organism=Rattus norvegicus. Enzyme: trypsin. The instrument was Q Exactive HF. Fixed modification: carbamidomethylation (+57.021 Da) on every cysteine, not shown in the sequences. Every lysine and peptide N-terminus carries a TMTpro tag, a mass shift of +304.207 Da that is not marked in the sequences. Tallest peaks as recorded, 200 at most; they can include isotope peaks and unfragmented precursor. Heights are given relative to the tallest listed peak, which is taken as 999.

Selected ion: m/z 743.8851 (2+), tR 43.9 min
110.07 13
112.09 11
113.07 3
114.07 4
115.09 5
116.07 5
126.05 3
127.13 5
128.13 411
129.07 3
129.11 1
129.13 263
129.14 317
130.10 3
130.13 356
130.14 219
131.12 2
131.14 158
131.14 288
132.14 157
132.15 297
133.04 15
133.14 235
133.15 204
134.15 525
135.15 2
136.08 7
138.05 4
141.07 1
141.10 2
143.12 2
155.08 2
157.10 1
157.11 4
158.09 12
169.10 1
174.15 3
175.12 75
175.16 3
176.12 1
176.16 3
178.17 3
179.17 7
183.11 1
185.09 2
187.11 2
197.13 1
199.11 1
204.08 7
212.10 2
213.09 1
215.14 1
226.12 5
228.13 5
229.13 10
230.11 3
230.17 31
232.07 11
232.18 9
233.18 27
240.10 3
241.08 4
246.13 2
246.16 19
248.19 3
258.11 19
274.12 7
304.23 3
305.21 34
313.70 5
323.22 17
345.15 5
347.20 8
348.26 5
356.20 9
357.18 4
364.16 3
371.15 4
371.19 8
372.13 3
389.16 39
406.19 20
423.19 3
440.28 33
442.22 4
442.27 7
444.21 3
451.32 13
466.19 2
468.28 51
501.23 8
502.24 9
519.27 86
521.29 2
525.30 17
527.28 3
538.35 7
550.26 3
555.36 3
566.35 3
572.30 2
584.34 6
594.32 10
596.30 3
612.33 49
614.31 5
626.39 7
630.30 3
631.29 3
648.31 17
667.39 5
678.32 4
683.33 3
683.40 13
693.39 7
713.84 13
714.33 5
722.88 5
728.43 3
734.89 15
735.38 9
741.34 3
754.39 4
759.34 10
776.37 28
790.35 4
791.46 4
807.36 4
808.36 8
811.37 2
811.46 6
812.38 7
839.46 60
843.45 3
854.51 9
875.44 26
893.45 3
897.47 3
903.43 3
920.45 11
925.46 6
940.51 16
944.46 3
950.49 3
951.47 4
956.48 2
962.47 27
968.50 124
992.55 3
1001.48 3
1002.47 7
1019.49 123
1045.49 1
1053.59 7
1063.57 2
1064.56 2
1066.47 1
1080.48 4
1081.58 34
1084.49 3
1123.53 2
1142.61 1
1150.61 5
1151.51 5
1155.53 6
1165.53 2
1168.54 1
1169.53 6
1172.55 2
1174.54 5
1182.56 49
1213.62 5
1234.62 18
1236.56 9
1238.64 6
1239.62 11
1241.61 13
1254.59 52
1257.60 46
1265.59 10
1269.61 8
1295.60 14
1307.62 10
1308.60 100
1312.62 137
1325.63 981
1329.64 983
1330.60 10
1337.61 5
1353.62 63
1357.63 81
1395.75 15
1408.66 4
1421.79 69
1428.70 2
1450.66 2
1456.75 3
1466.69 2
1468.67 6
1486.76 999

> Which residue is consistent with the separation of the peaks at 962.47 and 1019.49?
Taking the difference yields 57.02, in agreement with glycine (G), residue mass 57.02.

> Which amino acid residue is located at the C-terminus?
Residue: arginine (R).

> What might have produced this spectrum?
* YGSVQEICAR: 99%

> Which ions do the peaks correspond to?
- imm(R-NH3), 112.09
- tag reporter, 127.13
- tag reporter, 128.13
- imm(R), 129.11
- tag reporter, 129.13
- tag reporter, 129.14
- tag reporter, 130.13
- tag reporter, 130.14
- tag reporter, 131.14
- tag reporter, 131.14
- tag reporter, 132.14
- tag reporter, 132.15
- imm(C(cam)), 133.04
- tag reporter, 133.14
- tag reporter, 133.15
- tag reporter, 134.15
- tag reporter, 135.15
- imm(Y), 136.08
- y1-H2O, 157.11
- y1-NH3, 158.09
- y1, 175.12
- y1 isotope, 176.12
- y2-NH3, 229.13
- y2, 246.16
- tag ion, 305.21
- y3-NH3, 389.16
- y3, 406.19
- a1, 440.28
- b1, 468.28
- y4-NH3, 502.24
- y4, 519.27
- b2, 525.30
- a3, 584.34
- b3-H2O, 594.32
- b3, 612.33
- y5-H2O, 630.30
- y5-NH3, 631.29
- y5, 648.31
- b4-H2O, 693.39
- y6-NH3, 759.34
- y6, 776.37
- a5, 811.46
- b5, 839.46
- y7, 875.44
- a6, 940.51
- y8-H2O, 944.46
- b6-H2O, 950.49
- b6-NH3, 951.47
- y8, 962.47
- b6, 968.50
- y9-H2O, 1001.48
- y9-NH3, 1002.47
- y9, 1019.49
- a7, 1053.59
- b7-H2O, 1063.57
- b7-NH3, 1064.56
- b7, 1081.58
- a8, 1213.62
- b8, 1241.61
- prec, 1486.76

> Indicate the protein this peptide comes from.
Plasma membrane calcium-transporting ATPase 4 (Atp2b4, Q64542), residues 48 to 57 (other genes whose proteins hold it: 1).